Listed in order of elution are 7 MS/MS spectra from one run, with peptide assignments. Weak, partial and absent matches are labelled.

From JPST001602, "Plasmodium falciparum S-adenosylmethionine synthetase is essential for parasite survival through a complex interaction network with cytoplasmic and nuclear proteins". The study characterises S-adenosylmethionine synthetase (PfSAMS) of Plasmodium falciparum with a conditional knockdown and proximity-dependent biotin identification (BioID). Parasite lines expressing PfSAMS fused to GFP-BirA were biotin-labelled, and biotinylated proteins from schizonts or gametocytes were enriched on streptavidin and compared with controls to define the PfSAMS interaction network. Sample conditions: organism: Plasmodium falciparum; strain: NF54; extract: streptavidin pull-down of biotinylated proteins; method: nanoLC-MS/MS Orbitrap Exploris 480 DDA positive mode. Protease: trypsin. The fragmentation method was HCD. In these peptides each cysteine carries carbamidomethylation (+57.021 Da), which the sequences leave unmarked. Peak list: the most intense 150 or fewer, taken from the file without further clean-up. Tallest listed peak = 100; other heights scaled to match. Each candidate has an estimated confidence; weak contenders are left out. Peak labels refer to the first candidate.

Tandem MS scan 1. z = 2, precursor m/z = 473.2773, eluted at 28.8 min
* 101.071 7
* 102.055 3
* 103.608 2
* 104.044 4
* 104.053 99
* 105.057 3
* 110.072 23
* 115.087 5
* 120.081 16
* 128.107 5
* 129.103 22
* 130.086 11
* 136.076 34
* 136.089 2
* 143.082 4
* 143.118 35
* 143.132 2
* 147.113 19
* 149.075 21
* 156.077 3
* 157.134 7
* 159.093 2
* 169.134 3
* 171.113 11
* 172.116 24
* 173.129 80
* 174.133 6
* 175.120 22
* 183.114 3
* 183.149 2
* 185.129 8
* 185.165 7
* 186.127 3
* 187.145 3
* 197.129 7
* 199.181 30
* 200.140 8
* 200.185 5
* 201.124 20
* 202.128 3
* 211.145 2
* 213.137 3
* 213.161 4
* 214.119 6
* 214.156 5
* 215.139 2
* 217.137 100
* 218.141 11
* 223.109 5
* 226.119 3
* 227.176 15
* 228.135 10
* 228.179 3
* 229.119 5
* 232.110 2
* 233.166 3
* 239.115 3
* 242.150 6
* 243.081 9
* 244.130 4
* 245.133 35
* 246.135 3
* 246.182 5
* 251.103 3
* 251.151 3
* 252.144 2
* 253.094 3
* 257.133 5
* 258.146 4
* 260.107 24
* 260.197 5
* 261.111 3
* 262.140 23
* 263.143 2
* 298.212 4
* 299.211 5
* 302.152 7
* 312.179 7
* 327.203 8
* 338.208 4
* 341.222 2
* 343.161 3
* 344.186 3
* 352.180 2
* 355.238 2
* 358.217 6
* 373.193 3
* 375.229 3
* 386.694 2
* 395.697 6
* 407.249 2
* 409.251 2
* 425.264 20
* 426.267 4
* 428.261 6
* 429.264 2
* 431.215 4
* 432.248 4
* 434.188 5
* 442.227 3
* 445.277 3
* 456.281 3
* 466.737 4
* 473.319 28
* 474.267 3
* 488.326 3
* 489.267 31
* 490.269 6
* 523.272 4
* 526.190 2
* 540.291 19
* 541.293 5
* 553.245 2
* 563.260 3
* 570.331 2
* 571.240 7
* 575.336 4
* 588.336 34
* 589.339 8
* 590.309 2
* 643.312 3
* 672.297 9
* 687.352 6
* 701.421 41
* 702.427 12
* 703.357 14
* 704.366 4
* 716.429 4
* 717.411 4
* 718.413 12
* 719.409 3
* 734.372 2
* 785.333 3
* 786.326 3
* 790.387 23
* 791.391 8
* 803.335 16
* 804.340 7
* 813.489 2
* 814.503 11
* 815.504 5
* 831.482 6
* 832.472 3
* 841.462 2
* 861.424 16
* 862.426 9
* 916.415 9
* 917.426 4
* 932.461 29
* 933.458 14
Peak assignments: immonium M 104.053, immonium M iso1 105.057, y1-H2O 129.103, y1-NH3 130.086, y1 147.113, VGG internal 214.119, a2 217.137, a2 iso1 218.141, GGI internal 228.135, y2-H2O 244.130, b2 245.133, b2 iso1 246.135, y2 262.140, y2 iso1 263.143, IVGG internal 327.203, GGID internal 343.161, b3 358.217, y3 375.229, y4 432.248, y5 489.267, y5 iso1 490.269, y6-H2O 570.331, y6 588.336, y6 iso1 589.339, y7 701.421, y7 iso1 702.427, y8 814.503, y8 iso1 815.504
Candidate peptides:
- MLIVGGIDK	near certain, 99%
Elemental formula: C42H76N10O12S
Calculated mass: 944.5365 Da
Precursor mass error: +3.8 ppm
Bonds covered: 8 of 8
Probably co-isolated: SIGIMIMTHGDDK (3+), giving b2 201.124, b3 258.146, y4 434.188, y6 672.297, y7 803.335, y8 916.415

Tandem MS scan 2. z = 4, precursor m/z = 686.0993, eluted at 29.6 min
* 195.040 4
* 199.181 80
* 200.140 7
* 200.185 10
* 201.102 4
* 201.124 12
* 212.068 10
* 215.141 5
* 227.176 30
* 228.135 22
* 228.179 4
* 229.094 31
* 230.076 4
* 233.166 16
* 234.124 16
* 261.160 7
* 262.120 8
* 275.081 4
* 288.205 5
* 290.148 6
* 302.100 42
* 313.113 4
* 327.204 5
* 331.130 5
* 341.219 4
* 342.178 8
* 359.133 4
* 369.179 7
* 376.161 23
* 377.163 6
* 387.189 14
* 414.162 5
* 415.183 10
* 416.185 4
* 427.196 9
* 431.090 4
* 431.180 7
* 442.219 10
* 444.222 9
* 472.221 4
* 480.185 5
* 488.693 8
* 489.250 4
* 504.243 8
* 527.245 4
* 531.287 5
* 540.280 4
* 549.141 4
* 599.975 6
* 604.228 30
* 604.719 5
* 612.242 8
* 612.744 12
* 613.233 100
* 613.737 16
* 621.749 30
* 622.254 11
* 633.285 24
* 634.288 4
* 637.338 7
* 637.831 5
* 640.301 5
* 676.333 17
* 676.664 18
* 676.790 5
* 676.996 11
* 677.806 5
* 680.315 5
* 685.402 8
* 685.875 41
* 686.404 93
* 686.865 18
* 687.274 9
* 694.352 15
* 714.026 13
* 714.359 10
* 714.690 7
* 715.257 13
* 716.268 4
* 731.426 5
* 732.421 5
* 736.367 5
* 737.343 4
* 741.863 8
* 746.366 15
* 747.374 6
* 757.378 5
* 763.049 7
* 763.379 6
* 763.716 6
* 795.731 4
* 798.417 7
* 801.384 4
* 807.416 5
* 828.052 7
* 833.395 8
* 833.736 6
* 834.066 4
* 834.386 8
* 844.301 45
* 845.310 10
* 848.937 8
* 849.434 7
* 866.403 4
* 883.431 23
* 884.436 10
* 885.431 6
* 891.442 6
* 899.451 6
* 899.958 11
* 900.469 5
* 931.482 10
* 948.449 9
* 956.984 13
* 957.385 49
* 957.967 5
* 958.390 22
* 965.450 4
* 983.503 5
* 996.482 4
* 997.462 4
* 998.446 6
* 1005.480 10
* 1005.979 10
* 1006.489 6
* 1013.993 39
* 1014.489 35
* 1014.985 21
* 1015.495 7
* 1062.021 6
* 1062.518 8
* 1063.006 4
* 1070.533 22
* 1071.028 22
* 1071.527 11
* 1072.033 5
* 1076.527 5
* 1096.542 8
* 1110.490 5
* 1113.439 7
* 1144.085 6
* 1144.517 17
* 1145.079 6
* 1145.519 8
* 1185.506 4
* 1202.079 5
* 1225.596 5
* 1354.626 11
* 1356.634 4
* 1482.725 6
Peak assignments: a2 199.181, a2 iso1 200.185, b2 227.176, b2 iso1 228.179, b3 341.219, LNN internal 342.178, KEE-H2O internal 369.179, NNF internal 376.161, NNF internal iso1 377.163, KEE internal 387.189, y7++ 442.219, LNNF internal 489.250, y4 504.243, y15+++ 599.975, y5 633.285, y5 iso1 634.288, y17+++ 676.333, y17+++ iso1 676.664, y17+++ iso2 676.996, y18+++ 714.026, y18+++ iso1 714.359, y18+++ iso2 714.690, y12++ 741.863, y6 746.366, y6 iso1 747.374, y19+++ 763.049, y19+++ iso1 763.379, y19+++ iso2 763.716, y13++ 798.417, y14++ 848.937, y14++ iso1 849.434, y7-NH3 866.403, y7 883.431, y7 iso1 884.436, y15++ 899.451, y15++ iso1 899.958, y16-NH3++ 948.449, y16++ 956.984, y17-NH3++ 1005.480, y17-NH3++ iso1 1005.979, y17-NH3++ iso2 1006.489, y17++ 1013.993, y17++ iso1 1014.489, y17++ iso2 1014.985, y17++ iso3 1015.495, y18-NH3++ 1062.021, y18-NH3++ iso1 1062.518, y18++ 1070.533, y18++ iso1 1071.028, y18++ iso2 1071.527, y18++ iso3 1072.033, y9 1096.542, y19++ 1144.085, y10 1225.596, y11 1354.626, y12 1482.725
Candidate peptides:
- ILNNFINDTTLKEENVHIENNEK	near certain, 99%
Elemental formula: C118H189N33O42
Calculated mass: 2740.3668 Da
Precursor mass error: +0.5 ppm
Bonds covered: 17 of 22

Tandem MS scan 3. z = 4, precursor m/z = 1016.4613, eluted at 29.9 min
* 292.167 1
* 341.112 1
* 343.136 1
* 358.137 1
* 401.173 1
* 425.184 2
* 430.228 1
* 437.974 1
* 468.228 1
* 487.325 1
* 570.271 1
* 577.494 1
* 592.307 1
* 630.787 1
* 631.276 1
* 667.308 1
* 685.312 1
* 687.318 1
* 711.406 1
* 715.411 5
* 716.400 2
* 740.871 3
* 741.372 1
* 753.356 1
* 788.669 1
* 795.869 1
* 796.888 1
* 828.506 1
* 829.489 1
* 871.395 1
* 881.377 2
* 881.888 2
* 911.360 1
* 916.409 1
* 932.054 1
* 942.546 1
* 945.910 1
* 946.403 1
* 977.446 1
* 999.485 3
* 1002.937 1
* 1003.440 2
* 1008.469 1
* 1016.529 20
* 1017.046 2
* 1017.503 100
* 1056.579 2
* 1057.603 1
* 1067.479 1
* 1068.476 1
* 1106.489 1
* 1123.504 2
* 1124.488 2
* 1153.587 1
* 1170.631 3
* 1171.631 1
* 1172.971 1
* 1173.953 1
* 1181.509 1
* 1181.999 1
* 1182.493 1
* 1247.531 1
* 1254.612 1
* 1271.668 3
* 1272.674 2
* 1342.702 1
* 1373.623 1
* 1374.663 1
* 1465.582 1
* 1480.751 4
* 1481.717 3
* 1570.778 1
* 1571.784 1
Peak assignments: b2 292.167, NNN internal 343.136, NEN internal 358.137, y4 487.325, b10++ 630.787, b11++ 687.318, y6 715.411, y7 828.506, b15++ 881.377, b7 911.360, y8 942.546, b16++ 945.910, b17++ 1002.937, b17++ iso1 1003.440, y9 1056.579, b9-NH3 1106.489, b9 1123.504, b19++ 1124.488, y10-NH3 1153.587, y10 1170.631, y10 iso1 1171.631, b20-NH3++ 1172.971, b20++ 1181.509, y11 1271.668, y11 iso1 1272.674, y12 1342.702, b11 1373.623, y14 1570.778, y14 iso1 1571.784
Candidate peptides:
- YKDEEMDVLHISEGDENENNMNNATNNNINNNIIK	near certain, 99%
Elemental formula: C165H260N50O66S2
Calculated mass: 4061.7967 Da
Precursor mass error: +4.8 ppm
Bonds covered: 19 of 34

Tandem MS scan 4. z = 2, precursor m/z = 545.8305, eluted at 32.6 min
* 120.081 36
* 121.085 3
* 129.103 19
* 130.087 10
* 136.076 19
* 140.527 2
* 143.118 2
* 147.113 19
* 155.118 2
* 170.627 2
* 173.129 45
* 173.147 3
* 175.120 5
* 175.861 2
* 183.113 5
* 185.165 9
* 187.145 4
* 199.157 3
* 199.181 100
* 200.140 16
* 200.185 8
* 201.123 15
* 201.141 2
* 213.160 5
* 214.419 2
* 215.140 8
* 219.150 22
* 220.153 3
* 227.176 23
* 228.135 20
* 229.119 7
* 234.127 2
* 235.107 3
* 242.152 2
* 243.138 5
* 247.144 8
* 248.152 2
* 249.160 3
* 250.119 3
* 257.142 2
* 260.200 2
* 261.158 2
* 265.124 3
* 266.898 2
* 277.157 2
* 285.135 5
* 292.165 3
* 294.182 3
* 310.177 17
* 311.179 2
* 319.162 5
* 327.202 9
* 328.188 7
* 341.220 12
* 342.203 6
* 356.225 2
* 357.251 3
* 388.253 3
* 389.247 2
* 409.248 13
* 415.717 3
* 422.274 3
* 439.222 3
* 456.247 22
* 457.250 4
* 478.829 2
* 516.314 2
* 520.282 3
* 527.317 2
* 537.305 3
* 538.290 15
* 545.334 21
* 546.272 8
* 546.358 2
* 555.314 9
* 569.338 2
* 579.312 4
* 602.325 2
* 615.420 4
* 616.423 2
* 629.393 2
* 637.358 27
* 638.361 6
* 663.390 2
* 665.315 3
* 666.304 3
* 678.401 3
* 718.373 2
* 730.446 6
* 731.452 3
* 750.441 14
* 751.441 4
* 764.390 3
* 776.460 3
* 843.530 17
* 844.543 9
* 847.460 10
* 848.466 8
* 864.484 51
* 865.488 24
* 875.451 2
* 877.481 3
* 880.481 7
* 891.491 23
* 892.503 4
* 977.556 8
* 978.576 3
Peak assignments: y1-H2O 129.103, y1-NH3 130.087, immonium Y 136.076, y1 147.113, IV-CO internal 185.165, a2 199.181, IN-CO internal 200.140, a2 iso1 200.185, VE-CO internal 201.123, IN-CO internal iso1 201.141, IV internal 213.160, b2 227.176, IN internal 228.135, VE internal 229.119, y2-H2O 292.165, y2 310.177, y2 iso1 311.179, NIV internal 327.202, VEV internal 328.188, b3 341.220, IVE internal 342.203, y3 409.248, NIVE internal 456.247, NIVE internal iso1 457.250, y4-H2O 520.282, y4 538.290, y5 637.358, y5 iso1 638.361, y6 750.441, y6 iso1 751.441, y7-NH3 847.460, y7-NH3 iso1 848.466, y7 864.484, y7 iso1 865.488
Candidate peptides:
- LINIVEVYK	near certain, 99%
Elemental formula: C52H87N11O14
Calculated mass: 1089.6434 Da
Precursor mass error: +2.8 ppm
Bonds covered: 7 of 8

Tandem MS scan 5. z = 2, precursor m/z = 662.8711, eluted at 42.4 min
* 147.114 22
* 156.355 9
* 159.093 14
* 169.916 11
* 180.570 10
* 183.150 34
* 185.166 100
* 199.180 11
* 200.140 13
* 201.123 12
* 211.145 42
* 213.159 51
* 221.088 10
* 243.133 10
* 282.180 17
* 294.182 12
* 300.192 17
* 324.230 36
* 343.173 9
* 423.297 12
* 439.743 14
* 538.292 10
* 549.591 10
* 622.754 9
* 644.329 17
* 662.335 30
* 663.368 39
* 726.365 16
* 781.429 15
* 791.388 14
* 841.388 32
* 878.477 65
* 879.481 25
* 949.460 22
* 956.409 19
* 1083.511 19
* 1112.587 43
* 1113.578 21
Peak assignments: y1 147.114, immonium W 159.093, a2 185.166, b2 213.159, b3-H2O 282.180, y2 294.182, b3 300.192, y7++ 439.743, y6 781.429, y7 878.477, y7 iso1 879.481, y9 1112.587
Candidate peptides:
- IVSFPSWTLFK	near certain, 99%
Elemental formula: C67H97N13O15
Calculated mass: 1323.7227 Da
Precursor mass error: +3.7 ppm
Bonds covered: 6 of 10

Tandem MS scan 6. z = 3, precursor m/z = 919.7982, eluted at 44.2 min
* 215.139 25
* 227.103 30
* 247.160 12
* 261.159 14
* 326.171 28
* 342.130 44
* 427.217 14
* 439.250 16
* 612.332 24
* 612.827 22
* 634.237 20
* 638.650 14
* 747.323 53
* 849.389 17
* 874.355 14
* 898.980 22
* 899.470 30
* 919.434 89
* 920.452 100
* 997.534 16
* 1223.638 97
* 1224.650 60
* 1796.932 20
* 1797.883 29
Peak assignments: b2 215.139, PLD internal 326.171, PED internal 342.130, PLDT internal 427.217, y10++ 612.332, PEDYE internal 634.237, PEDYEL internal 747.323, y15++ 898.980, y8 997.534, y10 1223.638, y10 iso1 1224.650, y15 1796.932
Candidate peptides:
- TLPEDYELPLDTFPENIHEILMK	toss-up, 60%
- none of these	toss-up, 40%

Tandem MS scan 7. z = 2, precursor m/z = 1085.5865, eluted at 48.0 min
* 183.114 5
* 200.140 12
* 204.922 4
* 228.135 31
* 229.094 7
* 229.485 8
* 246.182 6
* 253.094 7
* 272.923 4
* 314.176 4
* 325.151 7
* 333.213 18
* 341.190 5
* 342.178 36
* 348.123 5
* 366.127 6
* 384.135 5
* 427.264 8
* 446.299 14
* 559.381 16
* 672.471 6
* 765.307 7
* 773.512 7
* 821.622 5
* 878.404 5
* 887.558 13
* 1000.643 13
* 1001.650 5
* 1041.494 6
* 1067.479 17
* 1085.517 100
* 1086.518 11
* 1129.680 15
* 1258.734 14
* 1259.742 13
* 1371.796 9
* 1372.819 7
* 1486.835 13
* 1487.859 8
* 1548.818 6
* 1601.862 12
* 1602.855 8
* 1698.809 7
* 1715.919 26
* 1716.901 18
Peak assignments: a2 200.140, b2 228.135, NN internal 229.094, y2 246.182, a3 314.176, b3-NH3 325.151, y3 333.213, b3 342.178, y4 446.299, y5 559.381, y6 672.471, y7 773.512, y8 887.558, y9 1000.643, y9 iso1 1001.650, b9 1041.494, y10 1129.680, y11 1258.734, y11 iso1 1259.742, y12 1371.796, y13 1486.835, y14 1601.862, y14 iso1 1602.855, y15 1715.919
Candidate peptides:
- INNLNDDLEELNTLLLSVK	near certain, 99%
Elemental formula: C94H160N24O34
Calculated mass: 2169.1529 Da
Precursor mass error: +2.6 ppm
Bonds covered: 16 of 18